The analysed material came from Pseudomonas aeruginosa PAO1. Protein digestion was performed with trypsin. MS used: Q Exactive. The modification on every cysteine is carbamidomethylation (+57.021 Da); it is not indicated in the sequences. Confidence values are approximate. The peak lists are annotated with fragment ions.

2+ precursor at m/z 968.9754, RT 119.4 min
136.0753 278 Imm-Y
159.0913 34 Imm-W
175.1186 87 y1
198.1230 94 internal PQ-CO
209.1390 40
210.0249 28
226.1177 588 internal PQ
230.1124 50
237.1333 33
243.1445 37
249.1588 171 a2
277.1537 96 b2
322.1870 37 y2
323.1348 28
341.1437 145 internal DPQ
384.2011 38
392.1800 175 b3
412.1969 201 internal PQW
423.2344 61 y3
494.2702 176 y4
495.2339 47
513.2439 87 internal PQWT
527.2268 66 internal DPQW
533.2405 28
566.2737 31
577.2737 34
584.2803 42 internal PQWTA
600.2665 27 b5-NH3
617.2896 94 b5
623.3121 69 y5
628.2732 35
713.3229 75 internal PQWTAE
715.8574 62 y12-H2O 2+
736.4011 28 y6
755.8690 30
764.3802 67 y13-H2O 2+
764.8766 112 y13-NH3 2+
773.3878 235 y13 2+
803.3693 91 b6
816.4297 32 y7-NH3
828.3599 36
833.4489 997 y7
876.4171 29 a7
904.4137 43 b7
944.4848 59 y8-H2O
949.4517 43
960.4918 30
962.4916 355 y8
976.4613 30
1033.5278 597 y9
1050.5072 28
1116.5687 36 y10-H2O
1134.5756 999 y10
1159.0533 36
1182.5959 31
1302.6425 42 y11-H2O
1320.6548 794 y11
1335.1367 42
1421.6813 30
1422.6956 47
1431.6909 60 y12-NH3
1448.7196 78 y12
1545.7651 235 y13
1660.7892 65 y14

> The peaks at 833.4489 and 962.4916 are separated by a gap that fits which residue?
Here the gap is 129.0427, a match for glutamate (E) with its residue mass of 129.0426.

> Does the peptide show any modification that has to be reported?
No reportable modification.

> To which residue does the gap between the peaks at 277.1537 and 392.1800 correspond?
Taking the difference yields 115.0263, in agreement with aspartate (D), residue mass 115.0269.

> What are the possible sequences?
1. YLDPQWTAEPLEATFR - 99%

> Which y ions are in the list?
y1, y2, y3, y4, y5, y6, y7, y8, y9, y10, y11, y12, y13 and y14.

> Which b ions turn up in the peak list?
b2, b3, b5, b6 and b7.

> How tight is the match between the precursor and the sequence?
The m/z calculates to 968.9756, so the error is -0.2 ppm.

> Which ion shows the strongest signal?
m/z 1134.5756 is identified as y10, representing the last 10 residues (TAEPLEATFR), charge 1+.